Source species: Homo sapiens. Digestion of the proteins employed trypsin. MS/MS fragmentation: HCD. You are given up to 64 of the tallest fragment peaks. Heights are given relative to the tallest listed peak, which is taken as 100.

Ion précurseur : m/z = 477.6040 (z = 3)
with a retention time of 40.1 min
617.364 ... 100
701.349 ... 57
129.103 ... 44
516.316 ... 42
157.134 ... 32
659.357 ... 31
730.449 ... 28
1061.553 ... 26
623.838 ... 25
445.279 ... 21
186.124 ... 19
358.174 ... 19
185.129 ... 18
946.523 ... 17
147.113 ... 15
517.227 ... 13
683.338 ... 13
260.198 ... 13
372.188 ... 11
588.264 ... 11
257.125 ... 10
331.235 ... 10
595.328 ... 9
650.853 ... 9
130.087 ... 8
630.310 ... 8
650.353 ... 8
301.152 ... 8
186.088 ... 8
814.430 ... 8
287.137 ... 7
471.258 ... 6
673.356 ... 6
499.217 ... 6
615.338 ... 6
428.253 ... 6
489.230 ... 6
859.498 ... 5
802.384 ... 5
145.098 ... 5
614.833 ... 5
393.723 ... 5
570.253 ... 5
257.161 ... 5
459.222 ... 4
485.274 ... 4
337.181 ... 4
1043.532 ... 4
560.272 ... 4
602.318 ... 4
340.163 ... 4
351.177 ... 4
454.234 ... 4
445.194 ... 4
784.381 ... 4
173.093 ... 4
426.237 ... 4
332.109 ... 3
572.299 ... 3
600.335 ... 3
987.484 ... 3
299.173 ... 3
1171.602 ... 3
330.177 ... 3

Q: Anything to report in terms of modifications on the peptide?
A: None to report.

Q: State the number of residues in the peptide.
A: 14 residues long.

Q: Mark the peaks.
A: 129.103 (y1-H2O) | 130.087 (y1-NH3) | 145.098 (internal TA-CO) | 147.113 (y1) | 157.134 (a2) | 173.093 (internal TA) | 185.129 (b2) | 186.088 (internal AN) | 186.124 (internal GK) | 257.125 (internal ANA) | 257.161 (internal AGK) | 260.198 (y2) | 287.137 (internal TAN) | 299.173 (internal NAL) | 301.152 (internal GKD) | 331.235 (y3) | 332.109 (internal DSE) | 351.177 (b7++) | 358.174 (internal TANA) | 372.188 (internal AGKD) | 428.253 (y4-NH3) | 445.194 (internal DSEI) | 445.279 (y4) | 485.274 (b5) | 516.316 (y5) | 595.328 (y11++) | 600.335 (y6-NH3) | 614.833 (y12-H2O++) | 615.338 (y12-H2O++ iso1) | 617.364 (y6) | 623.838 (y12++) | 650.353 (y13-H2O++) | 650.853 (y13-H2O++ iso1) | 659.357 (y13++) | 673.356 (a7) | 683.338 (b7-H2O) | 701.349 (b7) | 730.449 (y7) | 814.430 (b8) | 859.498 (y8) | 946.523 (y9) | 1043.532 (y10-H2O) | 1061.553 (y10) | 1171.602 (b12)

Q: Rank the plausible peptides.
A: LAGKDSEITANALK
Assignment confidence: 99%

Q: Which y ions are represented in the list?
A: y1, y2, y3, y4, y5, y6, y7, y8, y9, y10, y11, y12 and y13.

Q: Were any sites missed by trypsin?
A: 1; cleavage was missed after K4.

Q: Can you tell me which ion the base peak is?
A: m/z 617.364 is identified as y6, representing the last 6 residues (TANALK), charge 1+.